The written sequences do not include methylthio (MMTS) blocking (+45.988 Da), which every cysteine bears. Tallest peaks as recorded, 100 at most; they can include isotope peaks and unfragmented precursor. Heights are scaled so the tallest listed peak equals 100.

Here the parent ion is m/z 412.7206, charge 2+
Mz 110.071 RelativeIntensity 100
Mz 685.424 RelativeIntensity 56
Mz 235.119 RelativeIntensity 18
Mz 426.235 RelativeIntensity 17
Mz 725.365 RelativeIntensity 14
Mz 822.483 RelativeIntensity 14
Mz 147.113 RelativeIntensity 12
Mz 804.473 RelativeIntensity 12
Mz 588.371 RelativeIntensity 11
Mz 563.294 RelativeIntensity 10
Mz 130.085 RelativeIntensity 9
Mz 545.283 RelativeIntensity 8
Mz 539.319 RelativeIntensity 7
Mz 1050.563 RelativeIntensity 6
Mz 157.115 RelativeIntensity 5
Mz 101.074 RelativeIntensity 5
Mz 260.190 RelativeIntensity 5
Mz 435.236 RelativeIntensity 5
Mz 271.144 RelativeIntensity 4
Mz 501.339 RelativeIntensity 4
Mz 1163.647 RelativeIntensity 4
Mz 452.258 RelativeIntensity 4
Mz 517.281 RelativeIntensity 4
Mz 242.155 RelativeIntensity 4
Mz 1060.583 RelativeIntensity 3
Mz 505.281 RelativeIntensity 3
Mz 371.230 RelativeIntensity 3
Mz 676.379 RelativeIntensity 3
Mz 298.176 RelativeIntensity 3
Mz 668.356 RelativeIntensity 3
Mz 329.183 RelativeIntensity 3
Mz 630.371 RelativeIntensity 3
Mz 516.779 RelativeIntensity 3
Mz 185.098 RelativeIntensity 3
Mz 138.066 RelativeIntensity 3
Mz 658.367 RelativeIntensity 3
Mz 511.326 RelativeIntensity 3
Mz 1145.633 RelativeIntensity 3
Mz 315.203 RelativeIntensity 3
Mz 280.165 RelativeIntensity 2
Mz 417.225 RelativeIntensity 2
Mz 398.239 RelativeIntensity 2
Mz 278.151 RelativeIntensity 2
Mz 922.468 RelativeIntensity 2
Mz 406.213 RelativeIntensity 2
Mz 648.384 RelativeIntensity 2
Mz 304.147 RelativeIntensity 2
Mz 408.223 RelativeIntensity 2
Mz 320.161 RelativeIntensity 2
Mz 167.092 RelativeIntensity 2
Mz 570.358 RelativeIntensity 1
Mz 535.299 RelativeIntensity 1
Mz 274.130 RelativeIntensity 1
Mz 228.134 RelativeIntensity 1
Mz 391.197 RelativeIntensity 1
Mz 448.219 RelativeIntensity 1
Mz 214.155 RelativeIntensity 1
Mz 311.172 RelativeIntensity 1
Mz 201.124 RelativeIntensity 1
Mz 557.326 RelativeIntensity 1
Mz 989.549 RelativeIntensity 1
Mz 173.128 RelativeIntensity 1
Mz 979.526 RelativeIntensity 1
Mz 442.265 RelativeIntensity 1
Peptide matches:
1. VGYVQMK, 90%
Precursor mass error: +0.5 ppm
Matched intensity: 11%
Cleavages seen: 5 of 6
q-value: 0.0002
Protein match: ZP domain-containing protein (AOXY_G38735, A0AAD8CCW3)
Protein positions: 757-763
Residues the ladder does not order: G2-Y3
Marked peaks: 147.113 [y1] | 278.151 [y2] | 406.213 [y3] | 505.281 [y4] | 725.365 [y6] | 320.161 [b3] | 130.085 [y1-NH3]

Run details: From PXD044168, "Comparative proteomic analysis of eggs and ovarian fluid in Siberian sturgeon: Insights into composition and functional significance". Sample from Acipenser baerii. Proteolysis: trypsin. Acquisition was done on Orbitrap Exploris 480.